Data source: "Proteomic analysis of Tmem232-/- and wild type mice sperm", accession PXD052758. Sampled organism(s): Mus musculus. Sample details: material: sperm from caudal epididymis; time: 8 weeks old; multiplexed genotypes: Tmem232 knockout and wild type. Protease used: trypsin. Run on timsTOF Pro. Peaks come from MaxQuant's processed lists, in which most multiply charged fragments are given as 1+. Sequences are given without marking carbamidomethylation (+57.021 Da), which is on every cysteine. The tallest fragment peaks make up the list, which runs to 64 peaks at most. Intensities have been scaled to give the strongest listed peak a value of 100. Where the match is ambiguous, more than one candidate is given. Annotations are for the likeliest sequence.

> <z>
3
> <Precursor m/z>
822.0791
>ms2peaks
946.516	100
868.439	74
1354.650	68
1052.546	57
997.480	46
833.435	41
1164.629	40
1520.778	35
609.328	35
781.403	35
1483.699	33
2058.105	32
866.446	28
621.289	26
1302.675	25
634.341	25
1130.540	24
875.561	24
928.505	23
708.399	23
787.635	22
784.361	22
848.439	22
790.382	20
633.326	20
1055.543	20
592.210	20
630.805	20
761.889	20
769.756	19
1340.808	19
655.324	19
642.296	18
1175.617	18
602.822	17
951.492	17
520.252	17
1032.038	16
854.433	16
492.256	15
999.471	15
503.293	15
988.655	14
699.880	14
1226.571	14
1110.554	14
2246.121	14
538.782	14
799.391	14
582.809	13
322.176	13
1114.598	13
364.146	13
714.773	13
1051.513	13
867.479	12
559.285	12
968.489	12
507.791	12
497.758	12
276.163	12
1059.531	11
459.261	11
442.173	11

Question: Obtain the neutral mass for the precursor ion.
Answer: Taking the proton mass 1.00728 off the m/z and then multiplying by 3 gives 2463.215 Da.

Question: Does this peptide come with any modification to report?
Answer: No modifications to list.

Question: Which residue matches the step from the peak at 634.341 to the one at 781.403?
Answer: A residue mass of 147.068, that of phenylalanine (F), matches the observed gap of 147.062.

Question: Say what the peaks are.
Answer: 276.163 -> y(2) +TR, 503.293 -> y(4) +NI, 634.341 -> y(5) +M, 781.403 -> y(6) +F, 868.439 -> y(7) +S, 997.480 -> y(8) +E, 1110.554 -> y(9) +L, 642.296 -> b(5), 968.489 -> b(8) +VIN, 1055.543 -> b(9) +S, 1354.650 -> b(12) +LAD, 790.382 -> b(14)-17^2

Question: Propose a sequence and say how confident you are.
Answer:
* YLNNHVINSLADLESFMNITR [99%]

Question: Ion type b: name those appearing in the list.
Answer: b5, b8, b9 and b12.

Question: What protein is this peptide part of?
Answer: Dynein axonemal heavy chain 17 (Dnah17, Q69Z23), residues 1084 to 1104.